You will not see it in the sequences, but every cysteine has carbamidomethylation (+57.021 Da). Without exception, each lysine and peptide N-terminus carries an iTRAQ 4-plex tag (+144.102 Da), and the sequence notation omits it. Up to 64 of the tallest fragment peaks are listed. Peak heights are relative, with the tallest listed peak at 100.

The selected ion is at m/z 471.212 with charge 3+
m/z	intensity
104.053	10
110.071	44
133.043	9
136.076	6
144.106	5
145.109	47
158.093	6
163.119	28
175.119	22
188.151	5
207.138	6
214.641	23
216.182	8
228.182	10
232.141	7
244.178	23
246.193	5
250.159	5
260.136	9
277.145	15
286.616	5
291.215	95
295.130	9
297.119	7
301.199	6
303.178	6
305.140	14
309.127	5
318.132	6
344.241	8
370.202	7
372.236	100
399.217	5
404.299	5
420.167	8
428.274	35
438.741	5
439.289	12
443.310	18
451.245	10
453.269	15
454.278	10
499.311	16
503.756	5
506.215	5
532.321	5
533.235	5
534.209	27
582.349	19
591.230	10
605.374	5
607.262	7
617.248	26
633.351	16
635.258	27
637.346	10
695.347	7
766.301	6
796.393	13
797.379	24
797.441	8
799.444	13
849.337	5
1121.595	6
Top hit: DCNTMM[Oxidation]AHK 80%; DCNTM[Oxidation]MAHK 5%
Localization is not certain.
Precursor neutral mass: 1410.614 Da
Peak assignments (best match): 104.053 [imm(M)], 110.071 [imm(H)], 133.043 [imm(C(cam))], 145.109 [cleaved tag], 214.641 [y2++], 232.141 [a1], 250.159 [y3++], 260.136 [b1], 291.215 [y1], 420.167 [b2], 428.274 [y2], 499.311 [y3], 506.215 [a3], 534.209 [b3], 582.349 [y4-CH4SO], 607.262 [a4], 617.248 [b4-H2O], 635.258 [b4], 766.301 [b5], 849.337 [b6-CH4SO]

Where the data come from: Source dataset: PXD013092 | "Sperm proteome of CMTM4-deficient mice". Organism(s): Mus musculus. Sample details: material: sperm; itraq mix: Cmtm4 knockout and wild type. The digest was prepared with trypsin. MS instrument: Q Exactive.